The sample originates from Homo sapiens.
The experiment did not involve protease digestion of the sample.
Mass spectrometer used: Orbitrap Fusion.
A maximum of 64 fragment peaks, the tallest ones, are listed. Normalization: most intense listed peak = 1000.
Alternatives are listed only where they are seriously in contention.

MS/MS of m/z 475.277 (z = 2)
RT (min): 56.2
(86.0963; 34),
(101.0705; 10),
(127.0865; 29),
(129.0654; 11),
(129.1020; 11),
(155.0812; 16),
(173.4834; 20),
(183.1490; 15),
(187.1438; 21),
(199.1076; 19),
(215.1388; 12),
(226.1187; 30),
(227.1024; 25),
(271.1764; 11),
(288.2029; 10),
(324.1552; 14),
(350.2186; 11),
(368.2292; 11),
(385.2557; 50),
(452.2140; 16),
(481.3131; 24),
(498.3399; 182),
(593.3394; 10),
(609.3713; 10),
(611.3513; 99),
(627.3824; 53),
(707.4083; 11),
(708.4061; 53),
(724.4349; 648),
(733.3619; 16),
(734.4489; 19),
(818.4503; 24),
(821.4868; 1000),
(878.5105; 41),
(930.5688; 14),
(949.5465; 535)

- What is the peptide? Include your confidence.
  {"AGPPEPLRI": 0.95}

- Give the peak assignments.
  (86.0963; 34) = imm(L/I),
(101.0705; 10) = a_2+,
(127.0865; 29) = internal GP-CO,
(129.0654; 11) = b_2+,
(129.1020; 11) = n/a,
(155.0812; 16) = internal GP,
(173.4834; 20) = n/a,
(183.1490; 15) = n/a,
(187.1438; 21) = n/a,
(199.1076; 19) = internal PE-CO,
(215.1388; 12) = n/a,
(226.1187; 30) = b_3+,
(227.1024; 25) = internal PE,
(271.1764; 11) = y_2-NH3+,
(288.2029; 10) = y_2+,
(324.1552; 14) = internal PPE,
(350.2186; 11) = n/a,
(368.2292; 11) = n/a,
(385.2557; 50) = n/a,
(452.2140; 16) = b_5+,
(481.3131; 24) = y_4-NH3+,
(498.3399; 182) = y_4+,
(593.3394; 10) = internal PEPLR,
(609.3713; 10) = y_5-H2O+,
(611.3513; 99) = n/a,
(627.3824; 53) = y_5+,
(707.4083; 11) = y_6-NH3+,
(708.4061; 53) = n/a,
(724.4349; 648) = y_6+,
(733.3619; 16) = n/a,
(734.4489; 19) = n/a,
(818.4503; 24) = b_8+,
(821.4868; 1000) = y_7+,
(878.5105; 41) = y_8+,
(930.5688; 14) = n/a,
(949.5465; 535) = precursor+